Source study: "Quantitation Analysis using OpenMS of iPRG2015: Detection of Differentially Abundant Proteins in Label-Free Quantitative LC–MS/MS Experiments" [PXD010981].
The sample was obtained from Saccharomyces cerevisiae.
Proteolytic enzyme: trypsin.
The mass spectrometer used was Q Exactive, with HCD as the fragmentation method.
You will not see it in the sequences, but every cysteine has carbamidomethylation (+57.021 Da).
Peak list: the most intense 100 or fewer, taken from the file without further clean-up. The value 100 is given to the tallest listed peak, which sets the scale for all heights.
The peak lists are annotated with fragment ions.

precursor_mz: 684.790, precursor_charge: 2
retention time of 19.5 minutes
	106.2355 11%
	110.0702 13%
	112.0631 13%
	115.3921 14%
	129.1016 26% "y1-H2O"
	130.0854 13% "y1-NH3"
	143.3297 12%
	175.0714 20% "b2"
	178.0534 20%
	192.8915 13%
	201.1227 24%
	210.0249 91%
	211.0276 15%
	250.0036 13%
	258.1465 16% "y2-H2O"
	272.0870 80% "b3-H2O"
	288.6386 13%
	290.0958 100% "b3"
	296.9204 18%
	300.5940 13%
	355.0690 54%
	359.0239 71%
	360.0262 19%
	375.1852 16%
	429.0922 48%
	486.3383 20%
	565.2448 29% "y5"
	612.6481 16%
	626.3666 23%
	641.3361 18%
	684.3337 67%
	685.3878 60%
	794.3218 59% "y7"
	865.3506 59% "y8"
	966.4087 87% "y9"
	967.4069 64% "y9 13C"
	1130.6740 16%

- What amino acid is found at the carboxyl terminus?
  Lysine (K)

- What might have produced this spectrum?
  SSDITANDSSDEK
Estimated probability: 99%

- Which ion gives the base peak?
  m/z 290.0958: b3, the first 3 residues (SSD), charge 1+.